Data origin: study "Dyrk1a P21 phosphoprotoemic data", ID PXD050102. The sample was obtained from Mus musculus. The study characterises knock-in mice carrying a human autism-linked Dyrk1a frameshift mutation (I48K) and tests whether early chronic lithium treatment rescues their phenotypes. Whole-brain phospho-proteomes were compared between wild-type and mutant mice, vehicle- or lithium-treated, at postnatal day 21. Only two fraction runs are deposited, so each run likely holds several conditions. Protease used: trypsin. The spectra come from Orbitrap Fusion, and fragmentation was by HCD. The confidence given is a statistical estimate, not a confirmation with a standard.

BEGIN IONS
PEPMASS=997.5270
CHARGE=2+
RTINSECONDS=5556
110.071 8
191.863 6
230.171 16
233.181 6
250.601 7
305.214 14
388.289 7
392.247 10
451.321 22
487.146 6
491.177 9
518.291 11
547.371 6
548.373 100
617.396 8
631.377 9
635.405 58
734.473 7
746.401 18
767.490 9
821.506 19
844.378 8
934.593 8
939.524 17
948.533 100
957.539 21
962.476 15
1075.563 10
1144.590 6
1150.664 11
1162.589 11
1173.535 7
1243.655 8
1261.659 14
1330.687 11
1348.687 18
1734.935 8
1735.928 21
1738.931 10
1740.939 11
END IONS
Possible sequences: {"[+304.2071]-SGS[+79.9663]LDSELSVSPK[+304.2071]": "firm"}
Modifications: a TMTpro tag on the N-terminus, phosphorylation on S3 and a TMTpro tag on K13; Formula: C70[13C]14H143N16[15N]4O32P; Calculated mass: 1993.0266 Da; Precursor mass error: +6.4 ppm; Intensity explained: 71%; Bond coverage: 8 of 12; Source protein: A-kinase anchor protein 13 (Akap13, E9Q394); Location: 2682-2694; Species: Mus musculus; Order not shown by the fragments: G2-D5, S6-E7
Assignments:
948.53: parent-H3PO4²⁺
548.37: y_2
635.41: y_3
451.32: y_1
821.51: y_5
746.40: b_5-H3PO4
1348.69: b_11-H3PO4
962.48: b_7-H3PO4
305.21: intact tag
1261.66: b_10-H3PO4
1162.59: b_9-H3PO4
518.29: b_3-H3PO4
1150.66: y_8
1075.56: b_8-H3PO4
392.25: b_1
631.38: b_4-H3PO4
844.38: b_5
934.59: y_6
617.40: y_3-H2O
1173.54: b_8
734.47: y_4